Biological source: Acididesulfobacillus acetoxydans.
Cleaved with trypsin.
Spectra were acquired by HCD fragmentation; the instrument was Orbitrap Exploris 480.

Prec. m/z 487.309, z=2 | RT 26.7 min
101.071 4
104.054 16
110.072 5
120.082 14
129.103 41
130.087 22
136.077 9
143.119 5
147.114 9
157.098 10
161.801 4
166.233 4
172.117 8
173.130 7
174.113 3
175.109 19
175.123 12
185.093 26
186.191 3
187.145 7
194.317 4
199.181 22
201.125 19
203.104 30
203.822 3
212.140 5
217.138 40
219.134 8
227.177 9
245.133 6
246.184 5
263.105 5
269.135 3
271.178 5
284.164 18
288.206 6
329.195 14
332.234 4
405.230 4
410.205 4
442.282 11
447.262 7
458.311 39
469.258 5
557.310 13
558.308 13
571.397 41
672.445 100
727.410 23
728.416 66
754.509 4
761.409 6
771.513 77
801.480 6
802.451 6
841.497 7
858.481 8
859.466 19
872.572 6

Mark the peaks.
175.123 → y1 +R
288.206 → y2 +L
458.311 → y4 +GL
571.397 → y5 +L
672.445 → y6 +T
771.513 → y7 +V
203.104 → b2 +TT
271.178 → y2-NH3
185.093 → b2-H2O
284.164 → b3-H2O
175.109 → a2
173.130 → int(TV-CO)
199.181 → int(LL-CO)
201.125 → int(TV)
227.177 → int(LL)

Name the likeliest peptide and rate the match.
TTVTLGLLR
ID confidence: 99%

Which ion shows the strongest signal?
The peak at m/z 672.445 belongs to y6, i.e. the last 6 residues (TLGLLR), charge 1+.

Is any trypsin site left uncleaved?
Count: 0.

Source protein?
Cobyrinate a,c-diamide synthase (cbiA, A0A8S0W6P4), residues 65 to 73.